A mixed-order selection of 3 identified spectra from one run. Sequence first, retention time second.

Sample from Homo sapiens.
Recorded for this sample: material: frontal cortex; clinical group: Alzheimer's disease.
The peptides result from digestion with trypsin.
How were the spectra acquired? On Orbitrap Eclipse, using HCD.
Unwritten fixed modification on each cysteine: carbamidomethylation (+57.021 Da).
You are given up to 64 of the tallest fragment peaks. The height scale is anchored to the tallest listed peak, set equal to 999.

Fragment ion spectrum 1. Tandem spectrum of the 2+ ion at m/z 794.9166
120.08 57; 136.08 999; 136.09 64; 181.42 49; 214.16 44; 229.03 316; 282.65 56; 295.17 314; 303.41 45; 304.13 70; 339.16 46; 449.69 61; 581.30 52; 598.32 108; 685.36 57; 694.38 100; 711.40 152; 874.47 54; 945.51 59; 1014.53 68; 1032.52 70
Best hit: QINLELYASYVYL - very high
Interpreted peaks: 136.08 -> immonium Y, 214.16 -> a2, 295.17 -> y2, 339.16 -> b3-NH3, 581.30 -> b5-NH3, 598.32 -> b5, 694.38 -> b6-NH3, 711.40 -> b6, 874.47 -> b7, 945.51 -> b8, 1014.53 -> b9-H2O, 1032.52 -> b9
RT: 108.7 min

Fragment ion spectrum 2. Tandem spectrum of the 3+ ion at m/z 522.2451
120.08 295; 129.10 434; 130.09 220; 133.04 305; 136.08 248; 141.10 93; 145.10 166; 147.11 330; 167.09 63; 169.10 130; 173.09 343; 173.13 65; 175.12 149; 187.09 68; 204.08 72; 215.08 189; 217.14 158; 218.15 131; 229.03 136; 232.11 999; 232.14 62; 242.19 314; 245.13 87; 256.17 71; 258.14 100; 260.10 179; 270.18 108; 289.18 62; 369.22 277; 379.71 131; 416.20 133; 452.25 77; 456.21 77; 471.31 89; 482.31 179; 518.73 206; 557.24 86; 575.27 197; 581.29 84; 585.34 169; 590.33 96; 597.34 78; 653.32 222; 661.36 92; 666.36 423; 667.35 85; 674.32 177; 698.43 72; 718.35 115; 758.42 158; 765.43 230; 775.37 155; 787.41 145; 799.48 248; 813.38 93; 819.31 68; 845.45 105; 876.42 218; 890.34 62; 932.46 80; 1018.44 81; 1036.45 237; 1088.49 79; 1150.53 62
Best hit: CVK[Formyl]LCTGHEYAAK - high
Interpreted peaks: 129.10 -> y1-H2O, 130.09 -> y1-NH3, 133.04 -> a1, 136.08 -> immonium Y, 145.10 -> y3++, 147.11 -> y1, 218.15 -> y2, 232.11 -> a2, 242.19 -> int(K[Formyl]L-CO), 256.17 -> int(VK[Formyl]), 260.10 -> b2, 270.18 -> int(K[Formyl]L), 289.18 -> y3, 416.20 -> b3, 452.25 -> y4, 518.73 -> y9++, 557.24 -> b9++, 575.27 -> y10++, 581.29 -> y5, 653.32 -> y11++, 718.35 -> y6, 775.37 -> y7, 876.42 -> y8, 1018.44 -> y9-H2O, 1036.45 -> y9
RT: 34.1 min

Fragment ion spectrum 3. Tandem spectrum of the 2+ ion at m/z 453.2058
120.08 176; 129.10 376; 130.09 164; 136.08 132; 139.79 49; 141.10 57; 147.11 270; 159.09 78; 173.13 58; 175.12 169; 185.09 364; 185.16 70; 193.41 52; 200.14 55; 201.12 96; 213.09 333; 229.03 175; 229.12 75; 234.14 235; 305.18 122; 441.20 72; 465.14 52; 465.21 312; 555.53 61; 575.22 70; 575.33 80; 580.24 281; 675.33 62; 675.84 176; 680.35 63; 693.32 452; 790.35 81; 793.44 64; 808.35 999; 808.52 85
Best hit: PDLDCASK - very high
Interpreted peaks: 129.10 -> y1-H2O, 130.09 -> y1-NH3, 147.11 -> y1, 185.09 -> a2, 201.12 -> int(DL-CO), 213.09 -> b2, 229.12 -> int(DL), 234.14 -> y2, 305.18 -> y3, 441.20 -> b4, 465.21 -> y4, 580.24 -> y5, 693.32 -> y6, 808.35 -> y7
RT: 46.5 min